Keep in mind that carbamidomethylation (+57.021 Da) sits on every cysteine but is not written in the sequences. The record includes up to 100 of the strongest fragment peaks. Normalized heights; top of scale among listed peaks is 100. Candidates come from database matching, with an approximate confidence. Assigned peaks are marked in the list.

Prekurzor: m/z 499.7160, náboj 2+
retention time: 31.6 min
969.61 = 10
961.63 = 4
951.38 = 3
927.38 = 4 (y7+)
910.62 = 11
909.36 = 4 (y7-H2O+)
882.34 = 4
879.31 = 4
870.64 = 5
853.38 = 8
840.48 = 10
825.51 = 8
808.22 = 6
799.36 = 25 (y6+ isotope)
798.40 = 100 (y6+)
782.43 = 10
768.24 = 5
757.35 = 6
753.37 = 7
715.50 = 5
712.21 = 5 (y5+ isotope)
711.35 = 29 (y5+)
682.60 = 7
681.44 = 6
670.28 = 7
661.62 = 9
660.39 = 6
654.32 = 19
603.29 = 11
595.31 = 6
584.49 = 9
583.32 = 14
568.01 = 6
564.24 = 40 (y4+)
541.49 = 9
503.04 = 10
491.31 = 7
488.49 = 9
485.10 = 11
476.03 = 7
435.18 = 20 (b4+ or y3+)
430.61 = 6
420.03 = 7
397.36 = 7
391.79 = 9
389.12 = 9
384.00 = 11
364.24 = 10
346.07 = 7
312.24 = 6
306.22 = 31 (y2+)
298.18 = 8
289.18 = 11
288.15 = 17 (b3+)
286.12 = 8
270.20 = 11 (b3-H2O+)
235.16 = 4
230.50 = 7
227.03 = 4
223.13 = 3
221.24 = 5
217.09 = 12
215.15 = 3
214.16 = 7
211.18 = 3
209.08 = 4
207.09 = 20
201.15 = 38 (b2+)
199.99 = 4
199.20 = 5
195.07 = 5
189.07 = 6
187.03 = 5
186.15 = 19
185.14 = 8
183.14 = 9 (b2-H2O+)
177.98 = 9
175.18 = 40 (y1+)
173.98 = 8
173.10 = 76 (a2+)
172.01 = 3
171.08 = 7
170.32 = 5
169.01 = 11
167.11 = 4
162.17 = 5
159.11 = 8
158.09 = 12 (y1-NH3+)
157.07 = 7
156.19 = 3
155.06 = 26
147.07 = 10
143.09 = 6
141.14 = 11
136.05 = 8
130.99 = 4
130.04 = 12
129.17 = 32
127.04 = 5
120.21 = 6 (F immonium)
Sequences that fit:
#1 AESFEEMR	confident
Modified residues: none; Molecular formula: C41H63N11O16S; Theoretical neutral mass: 997.4175 Da; Cleavages seen: 6 of 7; Organism: Mycolicibacterium smegmatis; Stretches of unproven order: none

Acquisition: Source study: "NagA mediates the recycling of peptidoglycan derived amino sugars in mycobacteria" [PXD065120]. Species sampled: Mycolicibacterium smegmatis. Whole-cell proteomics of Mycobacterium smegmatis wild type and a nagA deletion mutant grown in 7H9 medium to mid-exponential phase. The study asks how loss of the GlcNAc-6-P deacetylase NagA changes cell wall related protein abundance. Experimental condition: material: whole cells; medium: Middlebrook 7H9; time: mid-exponential phase (OD600 0.8); genotype: wild type. Proteins were digested with trypsin. Analysis was carried out on Orbitrap Fusion. Fragment m/z values are accurate only to about 0.5.